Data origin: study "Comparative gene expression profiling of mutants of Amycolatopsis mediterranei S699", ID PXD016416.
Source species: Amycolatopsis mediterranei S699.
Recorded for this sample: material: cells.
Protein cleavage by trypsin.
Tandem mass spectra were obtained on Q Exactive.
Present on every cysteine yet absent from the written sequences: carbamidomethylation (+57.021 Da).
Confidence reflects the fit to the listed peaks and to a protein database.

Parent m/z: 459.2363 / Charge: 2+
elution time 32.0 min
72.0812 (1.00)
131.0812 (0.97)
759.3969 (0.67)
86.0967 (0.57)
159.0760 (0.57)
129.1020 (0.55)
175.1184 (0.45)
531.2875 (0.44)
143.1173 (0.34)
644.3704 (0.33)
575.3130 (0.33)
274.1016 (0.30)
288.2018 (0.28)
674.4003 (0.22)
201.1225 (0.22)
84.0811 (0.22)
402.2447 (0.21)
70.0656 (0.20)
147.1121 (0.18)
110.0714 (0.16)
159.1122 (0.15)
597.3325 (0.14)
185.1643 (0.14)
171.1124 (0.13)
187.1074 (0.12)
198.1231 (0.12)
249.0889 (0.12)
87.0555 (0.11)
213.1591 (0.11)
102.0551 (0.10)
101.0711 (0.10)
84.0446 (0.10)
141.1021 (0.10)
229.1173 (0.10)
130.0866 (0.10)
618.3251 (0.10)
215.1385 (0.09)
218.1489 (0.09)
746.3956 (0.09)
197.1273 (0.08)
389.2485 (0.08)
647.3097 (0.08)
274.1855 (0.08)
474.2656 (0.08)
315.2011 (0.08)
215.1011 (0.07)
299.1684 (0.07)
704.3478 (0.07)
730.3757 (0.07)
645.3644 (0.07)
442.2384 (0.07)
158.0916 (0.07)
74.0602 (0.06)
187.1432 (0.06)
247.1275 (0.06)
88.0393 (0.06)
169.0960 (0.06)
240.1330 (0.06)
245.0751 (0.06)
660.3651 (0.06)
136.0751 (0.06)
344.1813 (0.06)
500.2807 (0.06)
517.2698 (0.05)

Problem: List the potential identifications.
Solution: SADLEQVR 98%

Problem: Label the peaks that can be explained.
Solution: y1 175.1184; y2 274.1855; y3 402.2447; y4 531.2875; y5 644.3704; y6 759.3969; b2 159.0760; b3 274.1016; y1-NH3 158.0916; a2 131.0812; internal DL-CO 201.1225; internal DL 229.1173; immonium V 72.0812; immonium E-H2O 84.0446; immonium L/I 86.0967; immonium D 88.0393; immonium Q 101.0711; immonium E 102.0551

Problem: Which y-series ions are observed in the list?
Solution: y1, y2, y3, y4, y5 and y6.

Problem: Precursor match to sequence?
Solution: The calculated m/z equals 459.2380; accordingly, the error equals -3.7 ppm.

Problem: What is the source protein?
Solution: Pyridoxamine 5'-phosphate oxidase putative domain-containing protein (RAM_34260, A0A9R0P316), residues 2 to 9.